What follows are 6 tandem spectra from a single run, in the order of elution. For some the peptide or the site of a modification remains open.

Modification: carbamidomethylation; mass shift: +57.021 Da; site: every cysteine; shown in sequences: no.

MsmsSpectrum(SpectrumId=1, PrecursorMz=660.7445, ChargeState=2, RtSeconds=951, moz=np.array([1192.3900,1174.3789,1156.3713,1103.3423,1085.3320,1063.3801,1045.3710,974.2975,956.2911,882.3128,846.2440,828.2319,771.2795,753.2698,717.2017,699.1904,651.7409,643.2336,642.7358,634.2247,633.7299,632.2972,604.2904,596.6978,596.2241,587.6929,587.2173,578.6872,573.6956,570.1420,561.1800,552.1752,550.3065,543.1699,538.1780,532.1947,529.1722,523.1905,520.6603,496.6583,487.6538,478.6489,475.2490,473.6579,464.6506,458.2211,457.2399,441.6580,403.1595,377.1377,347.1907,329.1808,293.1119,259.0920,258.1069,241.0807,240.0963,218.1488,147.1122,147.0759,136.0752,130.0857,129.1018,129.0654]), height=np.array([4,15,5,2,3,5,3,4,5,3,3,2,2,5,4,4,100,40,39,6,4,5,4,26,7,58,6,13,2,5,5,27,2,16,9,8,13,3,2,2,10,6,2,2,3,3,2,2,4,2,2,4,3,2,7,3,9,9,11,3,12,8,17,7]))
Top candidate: EQYEEEQEAK + a calcium ion in place of two protons (+37.947 Da) (site open)
Assignment confidence: 0.90
Ion assignments:
y1-H2O	129.1018
y1-NH3	130.0857
Imm-Y	136.0752
y1	147.1122
y2	218.1488
b2-H2O	240.0963
b2-NH3	241.0807
b2	258.1069
internal YE	293.1119
y3-H2O	329.1808
y3	347.1907
y6-H2O^2	377.1377
b3-H2O	403.1595
y7-H2O^2	441.6580
y4-H2O	457.2399
y4-NH3	458.2211
y4	475.2490
y8-H2O^2	523.1905
y8^2	532.1947
y9-H2O^2	587.2173
y9^2	596.2241
y5	604.2904
precursor-H2O^2	651.7409
b5-H2O	699.1904
b5	717.2017
y6-H2O	753.2698
y6	771.2795
b6-H2O	828.2319
b6	846.2440
y7-H2O	882.3128
b7-H2O	956.2911
b7	974.2975
y8-H2O	1045.3710
y8	1063.3801
b8-H2O	1085.3320
b8	1103.3423
b9-H2O	1156.3713
b9	1174.3789

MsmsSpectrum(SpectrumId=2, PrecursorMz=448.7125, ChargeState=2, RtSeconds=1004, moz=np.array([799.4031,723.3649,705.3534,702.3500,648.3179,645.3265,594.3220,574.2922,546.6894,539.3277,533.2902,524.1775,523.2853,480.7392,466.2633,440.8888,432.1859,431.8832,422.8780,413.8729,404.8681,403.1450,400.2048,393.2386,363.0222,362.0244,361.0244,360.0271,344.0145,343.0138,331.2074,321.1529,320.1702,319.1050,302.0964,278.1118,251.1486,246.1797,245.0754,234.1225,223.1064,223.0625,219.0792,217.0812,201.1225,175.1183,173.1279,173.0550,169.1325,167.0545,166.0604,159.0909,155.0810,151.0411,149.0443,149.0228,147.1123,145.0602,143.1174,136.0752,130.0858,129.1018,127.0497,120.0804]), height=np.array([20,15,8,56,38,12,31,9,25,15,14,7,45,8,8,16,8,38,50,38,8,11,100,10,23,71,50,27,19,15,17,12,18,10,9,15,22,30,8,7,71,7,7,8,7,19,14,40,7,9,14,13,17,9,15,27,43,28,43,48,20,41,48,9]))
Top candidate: GDEAGGYVK at M+1
Assignment confidence: 0.99
Ion assignments:
y1-H2O	129.1018
y1-NH3	130.0858
Imm-Y	136.0752
a2	145.0602
y1	147.1123
b2	173.0550
y2	246.1797
internal GGY	278.1118
b3	302.0964
y4	466.2633
y5	523.2853
y6	594.3220
y7-H2O	705.3534
y7	723.3649

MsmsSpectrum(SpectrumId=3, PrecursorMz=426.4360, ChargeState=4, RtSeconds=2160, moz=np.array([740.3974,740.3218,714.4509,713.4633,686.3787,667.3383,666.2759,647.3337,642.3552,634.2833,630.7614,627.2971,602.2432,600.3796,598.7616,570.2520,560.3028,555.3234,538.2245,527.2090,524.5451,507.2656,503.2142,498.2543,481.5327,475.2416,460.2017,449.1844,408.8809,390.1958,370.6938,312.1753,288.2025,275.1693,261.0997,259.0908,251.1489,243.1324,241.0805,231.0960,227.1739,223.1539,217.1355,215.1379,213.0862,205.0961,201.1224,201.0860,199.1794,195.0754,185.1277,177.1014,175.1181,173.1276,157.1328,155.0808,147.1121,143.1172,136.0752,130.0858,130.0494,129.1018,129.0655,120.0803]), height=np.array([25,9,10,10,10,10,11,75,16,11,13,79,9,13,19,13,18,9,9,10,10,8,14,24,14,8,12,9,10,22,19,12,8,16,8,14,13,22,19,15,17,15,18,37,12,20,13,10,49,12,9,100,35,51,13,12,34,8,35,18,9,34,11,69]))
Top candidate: LEEAGGATSAQIEM[Oxidation]NK, carrying a calcium ion in place of two protons (+37.947 Da) at an undetermined site
Assignment confidence: 0.40
Alternative assignments: anything else, probability 0.60
Ion assignments:
y1-H2O	129.1018
y1-NH3	130.0858
y1	147.1121
a2	215.1379
b2	243.1324
y9^2	538.2245
y11-CH4SO^2	570.2520
y12-CH4SO^2	598.7616
y11^2	602.2432
y12^2	630.7614
y13-CH4SO^2	634.2833
y13^2	666.2759

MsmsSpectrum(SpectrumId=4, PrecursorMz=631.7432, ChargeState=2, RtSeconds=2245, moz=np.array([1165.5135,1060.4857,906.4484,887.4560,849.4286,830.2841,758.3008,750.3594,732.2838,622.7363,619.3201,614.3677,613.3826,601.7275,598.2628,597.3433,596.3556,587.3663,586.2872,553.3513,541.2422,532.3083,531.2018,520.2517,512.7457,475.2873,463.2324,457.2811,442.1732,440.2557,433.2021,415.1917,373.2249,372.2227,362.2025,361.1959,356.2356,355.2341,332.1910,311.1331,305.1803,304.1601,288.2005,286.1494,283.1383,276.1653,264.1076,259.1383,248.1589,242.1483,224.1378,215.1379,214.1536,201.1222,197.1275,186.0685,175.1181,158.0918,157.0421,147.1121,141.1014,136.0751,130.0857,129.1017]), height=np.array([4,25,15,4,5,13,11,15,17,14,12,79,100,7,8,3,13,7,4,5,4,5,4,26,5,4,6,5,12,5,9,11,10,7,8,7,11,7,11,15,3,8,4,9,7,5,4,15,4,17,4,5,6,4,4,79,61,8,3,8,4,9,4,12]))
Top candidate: no peptide assigned

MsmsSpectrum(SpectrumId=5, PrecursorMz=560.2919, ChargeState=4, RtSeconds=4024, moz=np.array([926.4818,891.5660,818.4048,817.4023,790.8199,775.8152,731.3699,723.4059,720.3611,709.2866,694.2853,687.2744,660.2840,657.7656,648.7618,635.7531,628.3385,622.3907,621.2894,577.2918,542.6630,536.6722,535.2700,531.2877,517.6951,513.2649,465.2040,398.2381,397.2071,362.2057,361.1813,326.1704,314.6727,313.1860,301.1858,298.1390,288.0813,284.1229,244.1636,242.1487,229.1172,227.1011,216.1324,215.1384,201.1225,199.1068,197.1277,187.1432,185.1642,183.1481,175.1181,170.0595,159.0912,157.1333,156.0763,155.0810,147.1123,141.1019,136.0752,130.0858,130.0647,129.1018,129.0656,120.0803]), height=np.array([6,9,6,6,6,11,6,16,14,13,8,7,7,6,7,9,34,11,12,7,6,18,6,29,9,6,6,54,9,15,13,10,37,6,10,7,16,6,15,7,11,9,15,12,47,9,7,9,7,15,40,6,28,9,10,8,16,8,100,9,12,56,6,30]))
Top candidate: SKPSKPSEPMFALDPIDPPGK
Assignment confidence: 0.90
Ion assignments:
Imm-F	120.0803
y1-H2O	129.1018
y1-NH3	130.0858
y1	147.1123
b2-NH3	199.1068
b2	216.1324
y3	301.1858
b3	313.1860
y7^2	362.2057
y4	398.2381
y5	513.2649
b10^2	535.2700
y7	723.4059

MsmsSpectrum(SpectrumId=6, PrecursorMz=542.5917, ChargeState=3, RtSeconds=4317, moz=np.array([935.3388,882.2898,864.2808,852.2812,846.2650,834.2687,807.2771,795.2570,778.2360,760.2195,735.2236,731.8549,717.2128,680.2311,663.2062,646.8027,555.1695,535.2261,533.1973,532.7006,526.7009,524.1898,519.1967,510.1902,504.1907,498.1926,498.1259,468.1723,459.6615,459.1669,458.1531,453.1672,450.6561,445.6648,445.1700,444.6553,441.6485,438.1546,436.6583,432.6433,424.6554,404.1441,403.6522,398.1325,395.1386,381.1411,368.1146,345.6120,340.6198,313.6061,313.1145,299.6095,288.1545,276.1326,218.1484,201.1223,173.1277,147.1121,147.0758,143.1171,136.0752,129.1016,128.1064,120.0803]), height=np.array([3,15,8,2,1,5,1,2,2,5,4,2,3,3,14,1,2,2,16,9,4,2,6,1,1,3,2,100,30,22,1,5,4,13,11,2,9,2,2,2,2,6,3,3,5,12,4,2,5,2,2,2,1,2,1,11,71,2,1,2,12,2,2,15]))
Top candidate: unassigned

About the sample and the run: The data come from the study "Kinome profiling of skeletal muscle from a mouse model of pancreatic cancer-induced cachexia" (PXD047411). The sample material stems from Mus musculus. Experimental condition: strain: C57BL/6J; material: quadriceps muscle; extract: multiplexed kinase inhibitor bead enrichment. Proteins were cut into peptides with trypsin. Peptides were fragmented with HCD and the spectra were recorded on Q Exactive HF.